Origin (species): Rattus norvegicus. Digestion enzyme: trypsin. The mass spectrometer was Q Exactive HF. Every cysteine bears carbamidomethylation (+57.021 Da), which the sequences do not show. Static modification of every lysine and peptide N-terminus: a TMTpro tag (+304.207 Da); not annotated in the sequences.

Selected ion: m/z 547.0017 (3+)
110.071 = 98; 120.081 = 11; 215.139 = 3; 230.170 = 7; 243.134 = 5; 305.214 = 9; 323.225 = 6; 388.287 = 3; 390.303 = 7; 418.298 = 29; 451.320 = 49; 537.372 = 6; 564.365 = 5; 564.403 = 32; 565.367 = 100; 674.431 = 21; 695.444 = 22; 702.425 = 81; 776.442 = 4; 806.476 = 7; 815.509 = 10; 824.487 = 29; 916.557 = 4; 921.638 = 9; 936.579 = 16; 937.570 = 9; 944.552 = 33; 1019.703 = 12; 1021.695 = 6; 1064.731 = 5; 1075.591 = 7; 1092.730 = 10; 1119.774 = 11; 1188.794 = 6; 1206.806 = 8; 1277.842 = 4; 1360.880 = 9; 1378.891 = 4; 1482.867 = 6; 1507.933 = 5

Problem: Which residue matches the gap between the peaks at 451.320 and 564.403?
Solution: A gap of 113.083 fits leucine or isoleucine (L/I), residue mass 113.084.

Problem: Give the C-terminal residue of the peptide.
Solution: K = lysine.

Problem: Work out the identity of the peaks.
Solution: 110.07 (imm. H), 120.08 (imm. F), 215.14 (internal IE-28), 243.13 (internal IE), 305.21 (whole tag), 390.30 (a1), 418.30 (b1), 451.32 (y1), 537.37 (a2), 564.40 (y2), 565.37 (b2), 674.43 (a3), 695.44 (y3), 702.43 (b3), 806.48 (y4-18), 815.51 (b4), 824.49 (y4), 916.56 (a5), 937.57 (y5), 944.55 (b5), 1075.59 (b6)

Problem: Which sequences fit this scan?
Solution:
1) IFHIEMLK, confident, 99%

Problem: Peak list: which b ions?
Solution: b1, b2, b3, b4, b5 and b6.

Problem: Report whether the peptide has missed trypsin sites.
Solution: Zero.